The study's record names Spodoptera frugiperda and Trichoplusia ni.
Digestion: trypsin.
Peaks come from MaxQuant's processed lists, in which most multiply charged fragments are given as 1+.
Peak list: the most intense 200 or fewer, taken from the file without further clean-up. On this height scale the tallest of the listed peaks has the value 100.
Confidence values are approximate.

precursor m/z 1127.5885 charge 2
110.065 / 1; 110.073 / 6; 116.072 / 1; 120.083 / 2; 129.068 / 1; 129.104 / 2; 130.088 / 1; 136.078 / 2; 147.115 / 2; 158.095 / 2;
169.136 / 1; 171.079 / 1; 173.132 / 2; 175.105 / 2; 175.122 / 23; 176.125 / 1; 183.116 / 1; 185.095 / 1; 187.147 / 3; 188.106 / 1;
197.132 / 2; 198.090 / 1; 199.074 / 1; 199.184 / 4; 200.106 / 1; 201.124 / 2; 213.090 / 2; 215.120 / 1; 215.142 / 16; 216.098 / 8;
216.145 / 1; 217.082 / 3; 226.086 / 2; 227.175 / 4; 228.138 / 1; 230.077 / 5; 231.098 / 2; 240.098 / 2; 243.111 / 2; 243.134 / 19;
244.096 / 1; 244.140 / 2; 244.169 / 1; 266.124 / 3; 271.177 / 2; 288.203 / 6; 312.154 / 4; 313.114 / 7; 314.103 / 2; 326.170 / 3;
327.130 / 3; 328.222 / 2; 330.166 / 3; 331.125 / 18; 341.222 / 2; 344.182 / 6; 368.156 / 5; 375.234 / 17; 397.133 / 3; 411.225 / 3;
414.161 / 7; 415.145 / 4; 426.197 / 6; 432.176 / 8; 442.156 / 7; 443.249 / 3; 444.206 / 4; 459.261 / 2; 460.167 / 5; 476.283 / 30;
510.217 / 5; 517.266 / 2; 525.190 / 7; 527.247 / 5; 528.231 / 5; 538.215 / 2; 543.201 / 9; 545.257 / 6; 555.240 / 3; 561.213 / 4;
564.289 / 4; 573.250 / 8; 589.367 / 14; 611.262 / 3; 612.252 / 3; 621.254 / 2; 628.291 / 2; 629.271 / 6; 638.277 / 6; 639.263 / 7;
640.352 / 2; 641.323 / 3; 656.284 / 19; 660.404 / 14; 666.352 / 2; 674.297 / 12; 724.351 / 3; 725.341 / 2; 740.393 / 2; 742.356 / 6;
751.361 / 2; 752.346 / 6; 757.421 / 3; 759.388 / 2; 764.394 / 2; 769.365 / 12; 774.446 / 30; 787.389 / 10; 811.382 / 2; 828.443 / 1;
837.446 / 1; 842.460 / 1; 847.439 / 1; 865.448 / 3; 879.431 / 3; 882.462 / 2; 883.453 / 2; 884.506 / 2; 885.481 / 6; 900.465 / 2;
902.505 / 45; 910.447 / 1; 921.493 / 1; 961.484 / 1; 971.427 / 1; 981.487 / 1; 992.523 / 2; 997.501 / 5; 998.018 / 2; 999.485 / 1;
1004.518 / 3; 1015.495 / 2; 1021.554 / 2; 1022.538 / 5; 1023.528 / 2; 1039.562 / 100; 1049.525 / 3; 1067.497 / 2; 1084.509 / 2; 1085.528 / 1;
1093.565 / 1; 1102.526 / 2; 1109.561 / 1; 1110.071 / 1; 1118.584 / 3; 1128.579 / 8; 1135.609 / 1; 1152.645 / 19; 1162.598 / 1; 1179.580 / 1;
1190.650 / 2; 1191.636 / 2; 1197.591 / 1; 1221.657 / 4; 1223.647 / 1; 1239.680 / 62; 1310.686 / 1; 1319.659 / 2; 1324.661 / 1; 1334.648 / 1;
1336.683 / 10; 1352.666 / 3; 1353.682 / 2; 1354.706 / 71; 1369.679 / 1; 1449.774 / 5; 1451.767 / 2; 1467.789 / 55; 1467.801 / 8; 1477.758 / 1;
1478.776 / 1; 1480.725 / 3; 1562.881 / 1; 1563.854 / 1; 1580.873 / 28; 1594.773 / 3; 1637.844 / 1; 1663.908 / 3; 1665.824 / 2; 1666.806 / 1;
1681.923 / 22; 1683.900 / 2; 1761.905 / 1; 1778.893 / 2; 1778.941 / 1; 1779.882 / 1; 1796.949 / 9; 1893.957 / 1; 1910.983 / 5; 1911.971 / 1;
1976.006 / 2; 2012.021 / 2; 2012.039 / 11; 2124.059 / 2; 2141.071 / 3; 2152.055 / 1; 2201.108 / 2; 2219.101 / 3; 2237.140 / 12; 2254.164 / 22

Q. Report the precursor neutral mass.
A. By the relation M = (m/z − 1.00728) × 2, M is 2253.162 Da.

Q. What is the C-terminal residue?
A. That is arginine (R).

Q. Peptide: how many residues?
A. Number of residues: 20.

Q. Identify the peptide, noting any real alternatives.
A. IETNDTLLDSIHQNAITSIR (prob. 0.99)

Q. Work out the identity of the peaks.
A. 110.073 Imm-H; 201.124 int. SI; 216.098 int. TN; 217.082 int. DT; 227.175 int. LL; 230.077 int. ND; 231.098 int. ET; 243.111 int. QN; 243.134 b2; 266.124 int. HQ; 271.177 y2-NH3; 288.203 y2; 312.154 int. DTL-H2O; 313.114 int. TND-H2O; 326.170 b3-H2O; 328.222 int. TLL; 330.166 int. DTL; 331.125 int. TND; 344.182 b3; 375.234 y3; 443.249 int. DTLL; 444.206 int. NDTL; 459.261 y4-NH3; 460.167 int. ETND; 476.283 y4; 545.257 a5; 555.240 b5-H2O; 573.250 b5; 589.367 y5; 656.284 b6-H2O; 660.404 y6; 674.297 b6; 757.421 y7-NH3; 759.388 a7; 769.365 b7-H2O; 774.446 y7; 787.389 b7; 882.462 b8-H2O; 885.481 y8-NH3; 900.465 b8; 902.505 y8; 998.018 y18-NH3²⁺; 1015.495 b9; 1021.554 y9-H2O; 1022.538 y9-NH3; 1039.562 y9; 1084.509 b10-H2O; 1102.526 b10; 1118.584 parent-H2O²⁺; 1152.645 y10; 1197.591 b11-H2O; 1221.657 y11-H2O; 1239.680 y11; 1334.648 b12-H2O; 1336.683 y12-H2O; 1352.666 b12; 1354.706 y12; 1449.774 y13-H2O; 1467.789 y13; 1480.725 b13; 1563.854 y14-NH3; 1580.873 y14; 1594.773 b14; 1663.908 y15-H2O; 1681.923 y15; 1778.893 b16; 1778.941 y16-H2O; 1779.882 b16 13C; 1796.949 y16; 1893.957 y17-NH3; 1910.983 y17; 1911.971 y17 13C; 2012.039 y18; 2124.059 y19-NH3; 2141.071 y19; 2254.164 parent

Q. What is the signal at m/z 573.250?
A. It is b5 at m/z 573.250: the first 5 residues (IETND), charge 1+.

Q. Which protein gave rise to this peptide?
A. Actin-related protein 2/3 complex subunit (arpc40, H9CTT0, Spodoptera frugiperda), residues 316 to 335.

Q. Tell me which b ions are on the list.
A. b2, b3, b5, b6, b7, b8, b9, b10, b12, b13, b14 and b16.

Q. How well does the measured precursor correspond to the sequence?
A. We calculate m/z 1127.5873, so the error is +1.0 ppm.